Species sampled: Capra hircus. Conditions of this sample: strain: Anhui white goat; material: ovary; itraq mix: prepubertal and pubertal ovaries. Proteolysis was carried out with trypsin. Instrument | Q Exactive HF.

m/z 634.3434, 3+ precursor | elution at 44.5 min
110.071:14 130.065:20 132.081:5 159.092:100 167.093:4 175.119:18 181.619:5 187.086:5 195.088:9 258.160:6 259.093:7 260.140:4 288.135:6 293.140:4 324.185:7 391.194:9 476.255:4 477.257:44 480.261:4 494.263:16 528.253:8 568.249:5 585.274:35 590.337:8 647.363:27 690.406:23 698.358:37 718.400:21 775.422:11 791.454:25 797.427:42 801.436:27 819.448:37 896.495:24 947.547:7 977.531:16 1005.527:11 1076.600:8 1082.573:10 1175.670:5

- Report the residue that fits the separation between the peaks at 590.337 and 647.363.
  Peak-to-peak difference 57.026; matches glycine (G), residue mass 57.021.

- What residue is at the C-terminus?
  Arginine [R].

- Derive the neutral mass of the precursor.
  Result 1900.008 Da; calc: (m/z − 1.00728) × 3.

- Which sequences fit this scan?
  1) [+304.2054]-D[+57.0215]LGATWVVLGHSER	probable

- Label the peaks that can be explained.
  immonium H at 110.071; immonium W at 159.092; GH-CO internal at 167.093; y1 at 175.119; GH internal at 195.088; TW-CO internal at 260.140; TW internal at 288.135; y5++ at 293.140; y3 at 391.194; b1 at 477.257; y4 at 528.253; y5-NH3 at 568.249; y5 at 585.274; b2 at 590.337; b3 at 647.363; a4 at 690.406; y6 at 698.358; b4 at 718.400; a5 at 791.454; y7 at 797.427; b5-H2O at 801.436; b5 at 819.448; y8 at 896.495; a6 at 977.531; b6 at 1005.527; y9 at 1082.573

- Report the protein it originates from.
  Triosephosphate isomerase (TPI1, A0A452ET55), residues 132 to 145 (shared; other genes: 2).

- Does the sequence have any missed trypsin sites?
  It has none.

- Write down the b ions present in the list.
  b1, b2, b3, b4, b5 and b6.

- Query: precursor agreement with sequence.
  theoretical_mz=634.3443; error=-1.4 ppm.